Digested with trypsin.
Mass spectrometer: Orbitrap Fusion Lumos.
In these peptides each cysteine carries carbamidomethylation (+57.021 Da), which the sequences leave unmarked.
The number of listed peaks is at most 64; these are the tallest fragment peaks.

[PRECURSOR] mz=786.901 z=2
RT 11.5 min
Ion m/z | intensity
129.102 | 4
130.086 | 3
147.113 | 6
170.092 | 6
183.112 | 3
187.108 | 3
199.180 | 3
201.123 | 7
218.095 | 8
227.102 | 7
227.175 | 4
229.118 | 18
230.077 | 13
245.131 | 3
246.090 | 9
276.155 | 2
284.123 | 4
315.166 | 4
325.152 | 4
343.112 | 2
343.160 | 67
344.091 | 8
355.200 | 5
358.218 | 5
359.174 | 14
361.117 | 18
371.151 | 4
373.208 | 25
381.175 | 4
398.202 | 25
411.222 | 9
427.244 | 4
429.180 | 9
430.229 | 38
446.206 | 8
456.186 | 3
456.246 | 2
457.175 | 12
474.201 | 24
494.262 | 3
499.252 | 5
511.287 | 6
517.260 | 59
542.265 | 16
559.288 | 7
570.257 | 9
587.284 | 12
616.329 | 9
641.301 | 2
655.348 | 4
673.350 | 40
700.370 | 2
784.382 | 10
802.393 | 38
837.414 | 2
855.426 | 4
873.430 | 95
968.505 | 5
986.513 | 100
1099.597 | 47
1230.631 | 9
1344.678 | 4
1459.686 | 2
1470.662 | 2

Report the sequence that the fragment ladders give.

With m/z 786.901 and charge 2+, the precursor has a neutral mass of 1571.787 Da.

y ladder from the C-terminus, baseline water + proton = 19.018:
y1 147.113: +128.095 = K
y2 276.155: +129.042 = E
y3 373.208: +97.053 = P
y4 430.229: +57.021 = G
y5 517.260: +87.031 = S
y6 616.329: +99.069 = V
y7 673.350: +57.021 = G
y8 802.393: +129.043 = E
y9 873.430: +71.037 = A
y10 986.513: +113.083 = L/I
y11 1099.597: +113.084 = L/I
y12 1230.631: +131.034 = M
y13 1344.678: +114.047 = N
Going from the last y ion to the whole peptide (MH+): 228.12 = a gap that may be D + L/I, or E + V (this step gives no order)

The b series goes from the N-terminus, and its starting value is a proton (1.007):
b2 229.118: +228.111 = a gap that may be D + L/I, or E + V, or M + P (this step gives no order)
b3 343.160: +114.042 = N
b4 474.201: +131.041 = M
b5 587.284: +113.083 = L/I
b6 700.370: +113.086 = L/I

What the steps support is <228.111>NMLLAEGVSGPEK; they leave the rest open. I and L are not distinguished.

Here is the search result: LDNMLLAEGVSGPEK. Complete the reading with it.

Gap 228.111 -> LD (228.111)
Whole peptide: calculated 1571.787 Da, measured 1571.787.

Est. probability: 99%
What each peak is:
129.10 → y1-H2O
130.09 → y1-NH3
147.11 → y1
187.11 → internal VS
199.18 → internal LL-CO
201.12 → a2
218.10 → internal NM-CO
227.10 → internal PE
227.18 → internal LL
229.12 → b2
230.08 → internal DN
245.13 → internal ML
246.09 → internal NM
276.16 → y2
284.12 → internal GPE
315.17 → a3
325.15 → b3-H2O
343.16 → b3
355.20 → y3-H2O
358.22 → internal MLL
359.17 → internal NML
361.12 → internal DNM
373.21 → y3
430.23 → y4
446.21 → a4
456.19 → b4-H2O
457.18 → b4-NH3
474.20 → b4
499.25 → y5-H2O
517.26 → y5
559.29 → a5
570.26 → b5-NH3
587.28 → b5
616.33 → y6
673.35 → y7
700.37 → b6
784.38 → y8-H2O
802.39 → y8
855.43 → y9-H2O
873.43 → y9
968.51 → y10-H2O
986.51 → y10
1099.60 → y11
1230.63 → y12
1344.68 → y13